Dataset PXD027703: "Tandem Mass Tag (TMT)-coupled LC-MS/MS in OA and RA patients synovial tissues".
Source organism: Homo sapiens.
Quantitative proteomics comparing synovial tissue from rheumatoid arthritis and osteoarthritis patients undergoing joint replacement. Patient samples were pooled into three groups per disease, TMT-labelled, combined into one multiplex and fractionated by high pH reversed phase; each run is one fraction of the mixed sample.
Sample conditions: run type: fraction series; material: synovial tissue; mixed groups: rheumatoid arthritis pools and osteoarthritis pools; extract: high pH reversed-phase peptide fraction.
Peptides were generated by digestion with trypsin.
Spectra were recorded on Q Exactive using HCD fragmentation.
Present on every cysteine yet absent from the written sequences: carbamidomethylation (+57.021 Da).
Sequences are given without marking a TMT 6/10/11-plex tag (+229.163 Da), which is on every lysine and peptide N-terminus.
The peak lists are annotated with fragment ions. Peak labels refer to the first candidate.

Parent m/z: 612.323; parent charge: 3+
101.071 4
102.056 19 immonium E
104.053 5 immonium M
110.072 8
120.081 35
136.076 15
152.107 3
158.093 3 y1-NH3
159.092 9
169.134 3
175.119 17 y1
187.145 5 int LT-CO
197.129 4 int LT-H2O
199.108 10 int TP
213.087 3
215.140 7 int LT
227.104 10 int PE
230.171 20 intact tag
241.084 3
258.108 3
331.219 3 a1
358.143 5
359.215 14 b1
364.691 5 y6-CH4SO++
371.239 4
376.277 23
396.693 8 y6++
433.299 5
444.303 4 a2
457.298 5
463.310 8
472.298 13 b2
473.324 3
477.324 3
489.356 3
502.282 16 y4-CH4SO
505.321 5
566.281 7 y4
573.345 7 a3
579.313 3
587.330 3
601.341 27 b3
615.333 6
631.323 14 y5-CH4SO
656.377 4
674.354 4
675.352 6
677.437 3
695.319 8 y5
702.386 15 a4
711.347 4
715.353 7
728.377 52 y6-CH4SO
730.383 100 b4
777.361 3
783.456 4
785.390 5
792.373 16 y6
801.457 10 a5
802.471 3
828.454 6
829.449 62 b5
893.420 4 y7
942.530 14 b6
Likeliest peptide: EIEEVLTPEM(ox)LMR
Confidence: possible
Competing matches: EIEEVLTPEMLM(ox)R, possible
Too few site-determining ions to place the modification firmly.
Source protein: Kallistatin (SERPINA4, P29622)